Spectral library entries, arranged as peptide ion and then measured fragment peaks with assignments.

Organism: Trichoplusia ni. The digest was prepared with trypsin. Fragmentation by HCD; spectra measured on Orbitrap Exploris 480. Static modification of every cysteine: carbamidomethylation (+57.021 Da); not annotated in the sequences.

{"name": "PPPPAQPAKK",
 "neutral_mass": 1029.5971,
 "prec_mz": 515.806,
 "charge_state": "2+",
 "peakList": [[126.055, 485], [129.102, 529, "y1-H2O"], [130.087, 167, "y1-NH3"], [142.024, 59], [147.113, 316, "y1"], [167.118, 190, "a2"], [182.914, 71], [195.103, 55], [195.113, 270, "b2"], [207.416, 63], [234.145, 93], [370.227, 139, "y7(2+)"], [394.208, 126, "int(PPAQ)"], [418.753, 1000, "y8(2+)"], [443.299, 188, "y4"], [451.264, 141], [467.279, 930, "y9(2+)"], [509.619, 75], [562.298, 83, "int(PPAQPA)"], [588.314, 109, "b6"], [642.394, 75, "y6"], [690.388, 143], [739.449, 421, "y7"], [756.406, 116, "b8"], [787.448, 81], [836.500, 853, "y8"], [933.549, 279, "y9"]]}
Assignment confidence: 99%

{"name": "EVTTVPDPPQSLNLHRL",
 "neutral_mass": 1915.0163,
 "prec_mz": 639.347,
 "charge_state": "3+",
 "peakList": [[129.102, 28], [139.659, 23], [150.563, 24], [162.260, 25], [167.082, 31], [171.797, 22], [173.129, 26], [183.113, 62], [185.092, 81, "int(PD-CO)"], [201.123, 200, "a2"], [209.315, 27], [213.087, 66, "int(PD)"], [225.102, 24], [229.119, 67, "b2"], [236.782, 26], [284.159, 41], [288.204, 28, "y2"], [312.156, 67, "b3-H2O"], [329.055, 26], [335.780, 28], [347.935, 26], [353.235, 29], [360.740, 22], [377.182, 98], [395.192, 150], [411.765, 24], [413.203, 93, "b4-H2O"], [531.297, 88], [539.312, 143, "y9(2+)"], [552.553, 26], [553.265, 23], [578.835, 39, "y10-H2O(2+)"], [579.327, 57, "y10-NH3(2+)"], [587.838, 1000, "y10(2+)"], [602.601, 26], [652.390, 45, "y5"], [674.614, 27], [693.878, 53, "y12(2+)"], [694.379, 59, "y12(2+) iso1"], [804.685, 27], [852.508, 67, "y7"], [980.573, 42, "y8"], [1077.621, 105, "y9"], [1174.667, 110, "y10"], [1378.090, 33], [1386.742, 29, "y12"], [1387.764, 27]]}
Assignment confidence: 99%

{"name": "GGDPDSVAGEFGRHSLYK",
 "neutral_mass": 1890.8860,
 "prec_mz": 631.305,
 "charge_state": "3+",
 "peakList": [[120.081, 62, "immonium F"], [129.102, 314, "y1-H2O"], [130.086, 231, "y1-NH3"], [136.076, 115, "immonium Y"], [147.113, 384, "y1"], [158.092, 157], [159.113, 125, "int(SV-CO)"], [173.056, 109, "int(GD)"], [185.092, 343, "int(DP-CO)"], [187.108, 67, "int(SV)"], [203.067, 56, "int(DS)"], [213.087, 590, "int(DP)"], [230.077, 375, "b3"], [282.108, 106, "int(PDS-H2O)"], [284.124, 114], [292.165, 62, "y2-H2O"], [300.119, 304, "int(PDS)"], [310.176, 369, "y2"], [328.112, 73, "int(DPD)"], [353.182, 103], [371.192, 116], [381.177, 92], [397.136, 52], [399.187, 101, "int(PDSV)"], [421.699, 58], [504.275, 107, "y8(2+)"], [510.291, 86, "y4"], [527.779, 55], [548.943, 193], [554.946, 810, "y15(3+)"], [572.265, 74], [597.306, 308, "y10(2+)"], [603.291, 60], [611.784, 57], [620.790, 120], [623.818, 71, "y11-H2O(2+)"], [628.807, 67], [647.353, 66, "y5"], [652.825, 58], [662.330, 55], [663.333, 113], [668.326, 95], [677.331, 139], [682.360, 345, "y12(2+)"], [716.870, 110, "y13-H2O(2+)"], [717.367, 112, "y13-NH3(2+)"], [719.355, 83], [719.615, 55], [725.876, 972, "y13(2+)"], [744.870, 58], [758.863, 122], [774.385, 196, "y14-H2O(2+)"], [783.389, 1000, "y14(2+)"], [822.909, 150, "y15-H2O(2+)"], [831.916, 729, "y15(2+)"], [860.473, 107, "y7"], [955.479, 81], [1007.544, 192, "y8"], [1118.546, 64], [1136.557, 80], [1141.577, 59], [1193.601, 279, "y10"], [1264.643, 336, "y11"], [1353.661, 53]]}
Assignment confidence: 99%

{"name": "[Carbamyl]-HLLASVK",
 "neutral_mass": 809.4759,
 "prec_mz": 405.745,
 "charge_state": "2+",
 "peakList": [[120.081, 326], [129.102, 1000, "y1-H2O"], [130.065, 66], [130.086, 716, "y1-NH3"], [138.066, 43], [147.113, 963, "y1"], [153.077, 466, "a1"], [155.082, 65], [155.872, 31], [159.113, 37], [173.129, 46], [181.072, 558, "b1"], [185.129, 44, "int(LA)"], [199.180, 36, "int(LL-CO)"], [223.155, 249], [227.174, 33, "int(LL)"], [228.171, 41, "y2-H2O"], [234.145, 40], [240.134, 39], [246.181, 200, "y2"], [248.161, 71], [249.134, 309], [251.102, 43], [251.150, 347], [266.161, 48, "a2"], [269.960, 29], [272.161, 78, "int(LAS)"], [277.130, 82], [294.156, 237, "b2"], [296.139, 31], [298.213, 46, "int(LLA)"], [333.214, 179, "y3"], [346.222, 51], [353.218, 90], [362.218, 439], [364.236, 85], [367.232, 35], [371.230, 44, "int(LASV)"], [375.204, 36], [375.233, 34], [384.242, 930], [386.239, 46, "y4-H2O"], [390.213, 271], [396.706, 87], [397.233, 281, "precursor-NH3(2+)"], [435.273, 100], [461.250, 202], [478.278, 90, "b4"], [480.290, 45], [499.327, 37, "y5-H2O"], [504.294, 132], [517.255, 47], [517.334, 504, "y5"], [520.293, 37], [520.792, 37], [522.302, 175], [530.272, 327], [533.295, 50], [547.299, 87, "b5-H2O"], [548.283, 44], [593.379, 41], [603.363, 63], [630.418, 530, "y6"], [638.328, 46]]}
Assignment confidence: 90%

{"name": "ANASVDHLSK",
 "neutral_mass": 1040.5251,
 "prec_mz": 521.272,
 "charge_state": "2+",
 "peakList": [[129.102, 149, "y1-H2O"], [130.087, 97, "y1-NH3"], [136.076, 61], [141.066, 281], [141.103, 51], [147.113, 163, "y1"], [158.092, 200, "a2"], [169.061, 329, "b2-NH3"], [175.090, 185], [186.087, 1000, "b2"], [203.084, 73], [212.103, 109], [216.098, 89], [223.156, 59, "int(HL-CO)"], [226.082, 56], [234.144, 229, "y2"], [235.120, 85], [240.096, 54, "b3-NH3"], [244.093, 131], [251.150, 146, "int(HL)"], [257.125, 208, "b3"], [274.124, 47], [298.267, 48], [299.135, 202], [309.119, 74], [327.132, 102, "b4-NH3"], [347.228, 102, "y3"], [352.162, 90, "int(VDH)"], [381.223, 97], [386.217, 46], [407.204, 75], [424.231, 92], [428.731, 108, "y8(2+)"], [433.722, 53], [436.065, 47], [439.192, 61, "int(SVDH)"], [465.246, 52, "int(VDHL)"], [468.730, 80], [477.239, 63, "y9-NH3(2+)"], [482.234, 56], [484.288, 270, "y4"], [498.852, 51], [510.232, 61], [510.430, 53], [524.286, 76], [552.279, 106], [595.324, 51], [599.310, 237, "y5"], [623.317, 142], [627.393, 63], [639.308, 60], [640.310, 62], [667.539, 51], [698.384, 199, "y6"], [698.443, 89], [710.349, 66], [785.416, 574, "y7"], [797.375, 48], [797.501, 72], [838.445, 71, "y8-H2O"], [840.381, 48], [856.452, 532, "y8"], [971.096, 48], [981.461, 71]]}
Assignment confidence: 99%